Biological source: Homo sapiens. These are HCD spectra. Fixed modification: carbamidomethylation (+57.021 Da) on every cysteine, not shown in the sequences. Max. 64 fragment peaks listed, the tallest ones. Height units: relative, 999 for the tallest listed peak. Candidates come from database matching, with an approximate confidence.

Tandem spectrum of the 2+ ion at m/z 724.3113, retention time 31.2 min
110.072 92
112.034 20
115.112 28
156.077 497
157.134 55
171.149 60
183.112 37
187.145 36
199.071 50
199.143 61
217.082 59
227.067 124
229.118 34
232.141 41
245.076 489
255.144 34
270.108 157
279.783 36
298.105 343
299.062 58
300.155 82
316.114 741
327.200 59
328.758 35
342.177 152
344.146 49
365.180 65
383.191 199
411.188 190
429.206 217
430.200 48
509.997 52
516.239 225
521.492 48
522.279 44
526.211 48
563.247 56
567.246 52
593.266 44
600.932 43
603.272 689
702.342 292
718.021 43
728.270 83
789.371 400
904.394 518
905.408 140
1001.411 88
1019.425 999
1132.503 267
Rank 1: EDALDDSVSSSSVH
Match confidence: 99%
Chemical formula: C57H90N16O28; Precursor error: -2.1 ppm; Intensity explained: 79%; Backbone bonds with an ion: 11 of 13
Annotation: 156.077 y1, 255.144 y2, 342.177 y3, 516.239 y5, 603.272 y6, 702.342 y7, 789.371 y8, 904.394 y9, 1132.503 y11, 245.076 b2, 316.114 b3, 1019.425 b10, 593.266 y12-H2O 2+, 227.067 b2-H2O, 298.105 b3-H2O, 411.188 b4-H2O, 526.211 b5-H2O, 728.270 b7-H2O, 1001.411 b10-H2O, 217.082 a2, 229.118 internal LD, 300.155 internal DAL, 344.146 internal LDD, 110.072 immonium H